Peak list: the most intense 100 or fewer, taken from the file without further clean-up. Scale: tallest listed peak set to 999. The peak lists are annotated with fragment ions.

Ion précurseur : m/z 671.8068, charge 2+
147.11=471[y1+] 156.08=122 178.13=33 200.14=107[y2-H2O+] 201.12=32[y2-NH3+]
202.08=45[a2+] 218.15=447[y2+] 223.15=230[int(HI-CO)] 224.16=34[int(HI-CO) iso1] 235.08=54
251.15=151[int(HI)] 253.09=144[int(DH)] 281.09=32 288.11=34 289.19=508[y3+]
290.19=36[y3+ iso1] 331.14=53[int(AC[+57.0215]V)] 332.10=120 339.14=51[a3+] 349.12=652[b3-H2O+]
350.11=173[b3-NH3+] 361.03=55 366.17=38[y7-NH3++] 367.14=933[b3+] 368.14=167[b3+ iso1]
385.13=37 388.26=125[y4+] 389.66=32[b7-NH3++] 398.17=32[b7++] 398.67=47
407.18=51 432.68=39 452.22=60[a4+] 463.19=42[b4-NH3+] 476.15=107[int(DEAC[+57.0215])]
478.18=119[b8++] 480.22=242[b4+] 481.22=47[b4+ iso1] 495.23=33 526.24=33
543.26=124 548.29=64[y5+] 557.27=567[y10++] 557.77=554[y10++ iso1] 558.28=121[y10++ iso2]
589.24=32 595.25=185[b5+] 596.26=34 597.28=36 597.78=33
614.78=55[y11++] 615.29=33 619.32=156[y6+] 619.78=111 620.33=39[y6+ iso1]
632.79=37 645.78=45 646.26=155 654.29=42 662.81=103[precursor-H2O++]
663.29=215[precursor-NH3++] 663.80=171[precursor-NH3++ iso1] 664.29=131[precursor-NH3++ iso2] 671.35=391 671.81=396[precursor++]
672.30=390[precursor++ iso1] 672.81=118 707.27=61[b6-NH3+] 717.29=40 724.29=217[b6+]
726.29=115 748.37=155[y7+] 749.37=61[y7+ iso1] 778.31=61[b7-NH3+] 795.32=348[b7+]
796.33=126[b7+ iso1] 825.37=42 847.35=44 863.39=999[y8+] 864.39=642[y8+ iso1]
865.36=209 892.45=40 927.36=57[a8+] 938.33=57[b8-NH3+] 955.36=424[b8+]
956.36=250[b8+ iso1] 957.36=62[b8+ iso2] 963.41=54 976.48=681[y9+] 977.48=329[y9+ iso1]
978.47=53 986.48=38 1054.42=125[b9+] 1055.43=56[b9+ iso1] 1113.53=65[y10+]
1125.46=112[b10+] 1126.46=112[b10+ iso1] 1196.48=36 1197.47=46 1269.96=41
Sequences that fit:
#1 NDHIDEAC[+57.0215]VAAK: secure, 99%
Mods: carbamidomethylation on C8
Chemical formula: C54H87N17O21S
Monoisotopic mass: 1341.5983 Da
Precursor mass error: +0.5 ppm
Intensity explained: 83%
Cleavages seen: 11 of 11
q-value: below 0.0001
Protein's organism: Bdellovibrio bacteriovorus
Residues whose order the peaks leave open: none

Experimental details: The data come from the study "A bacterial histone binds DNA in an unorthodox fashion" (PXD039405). Experimental condition: organism: Bdellovibrio bacteriovorus; material: cells; extract: whole cell extract; method: Q Exactive, HCD, 120 min gradient. Digestion protease: trypsin. Fragmentation | HCD.